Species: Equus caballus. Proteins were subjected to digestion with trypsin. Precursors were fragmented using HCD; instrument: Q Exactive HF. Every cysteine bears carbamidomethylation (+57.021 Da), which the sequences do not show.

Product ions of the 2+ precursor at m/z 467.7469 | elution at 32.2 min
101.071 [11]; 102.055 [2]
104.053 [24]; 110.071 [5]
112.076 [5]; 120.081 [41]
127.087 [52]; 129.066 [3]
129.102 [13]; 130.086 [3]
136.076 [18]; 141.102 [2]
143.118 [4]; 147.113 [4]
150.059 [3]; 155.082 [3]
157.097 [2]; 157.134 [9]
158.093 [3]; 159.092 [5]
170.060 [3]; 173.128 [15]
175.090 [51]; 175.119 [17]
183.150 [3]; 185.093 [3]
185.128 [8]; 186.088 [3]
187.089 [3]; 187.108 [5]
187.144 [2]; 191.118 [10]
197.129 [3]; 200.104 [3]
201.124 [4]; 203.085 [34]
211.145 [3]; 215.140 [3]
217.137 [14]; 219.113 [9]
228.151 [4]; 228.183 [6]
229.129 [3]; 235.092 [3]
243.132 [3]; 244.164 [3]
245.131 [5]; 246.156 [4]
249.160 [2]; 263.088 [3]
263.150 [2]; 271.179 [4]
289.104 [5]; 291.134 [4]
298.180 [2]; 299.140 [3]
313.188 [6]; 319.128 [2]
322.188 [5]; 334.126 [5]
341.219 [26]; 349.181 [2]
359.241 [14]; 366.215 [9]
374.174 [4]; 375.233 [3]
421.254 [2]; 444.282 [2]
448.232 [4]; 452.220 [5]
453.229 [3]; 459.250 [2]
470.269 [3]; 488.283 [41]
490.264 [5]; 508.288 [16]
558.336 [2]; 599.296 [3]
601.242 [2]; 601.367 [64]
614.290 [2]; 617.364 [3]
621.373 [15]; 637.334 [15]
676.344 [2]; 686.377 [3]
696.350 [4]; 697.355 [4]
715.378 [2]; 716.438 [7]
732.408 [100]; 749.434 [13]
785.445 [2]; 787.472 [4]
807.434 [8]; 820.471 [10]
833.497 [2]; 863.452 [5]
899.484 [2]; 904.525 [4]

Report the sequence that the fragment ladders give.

Precursor m/z 467.7469, charge 2+, neutral mass 933.479 Da.

y ladder (C-terminus first), start = water + proton (19.018):
y1 175.119: +156.101 = R
y2 246.156: +71.037 = A
y3 359.241: +113.085 = L/I
y4 488.283: +129.042 = E
y5 601.367: +113.084 = L/I
y6 732.408: +131.041 = M
y7 863.452: +131.044 = M
Last y ion to whole peptide (MH+): 71.03 = A

Stepping through the b ions from the N-terminus, beginning from a proton (1.007):
b2 203.085: +202.078 = tentatively A + M, or D + S, or T + T, order unknown
b3 334.126: +131.041 = M

The matching peptide is AMMLELAR; 933.478 Da is its calculated mass. Caveat: nothing in these steps tells L from I.

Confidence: 99%
What each peak is:
y6: 732.41
y5: 601.37
a2: 175.09
y4: 488.28
b2: 203.09
imm M: 104.05
y1: 175.12
int ML-28: 217.14
y3: 359.24
int LA-28: 157.13
int LA: 185.13
int ML: 245.13
b3: 334.13
y7: 863.45
y2: 246.16
int MLE: 374.17
int LE-28: 215.14
int MM: 263.09
y1-17: 158.09
int MM-28: 235.09
int LE: 243.13
y2-17: 229.13
y4-18: 470.27
imm E: 102.06
y6-17: 715.38